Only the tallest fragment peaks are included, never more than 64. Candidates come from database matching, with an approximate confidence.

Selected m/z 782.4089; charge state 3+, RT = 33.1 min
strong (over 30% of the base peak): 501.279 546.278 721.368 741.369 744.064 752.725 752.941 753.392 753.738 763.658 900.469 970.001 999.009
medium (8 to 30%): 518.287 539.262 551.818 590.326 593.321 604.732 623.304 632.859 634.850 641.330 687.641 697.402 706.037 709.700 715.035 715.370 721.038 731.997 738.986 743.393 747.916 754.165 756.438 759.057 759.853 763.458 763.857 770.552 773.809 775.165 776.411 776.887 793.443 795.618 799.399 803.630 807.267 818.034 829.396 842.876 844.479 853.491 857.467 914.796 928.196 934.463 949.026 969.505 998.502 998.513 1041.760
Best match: LASHHPADFTPAVHASLDKFLA (45%); alternatively LASHHPADFTPAVHASLDKFIA (45%)
Observed mass: 2344.205 Da
Fragment annotation for the leading candidate: b5 at 546.278; y17²⁺ at 900.469; b14²⁺ at 741.369; y9²⁺ at 501.279; b10²⁺ at 539.262; b12²⁺ at 623.304; b8 at 829.396; b18²⁺ at 934.463; parent-H2O³⁺ at 776.411; b19²⁺ at 998.502; y7 at 793.443; a5 at 518.287; y5 at 593.321; y12²⁺ at 634.850; b15²⁺ at 776.887

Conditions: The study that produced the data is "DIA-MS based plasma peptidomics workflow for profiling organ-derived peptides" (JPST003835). The material is from Mus musculus. No enzymatic digestion preceded the measurement of these peptides. Mass spectrometer: timsTOF HT.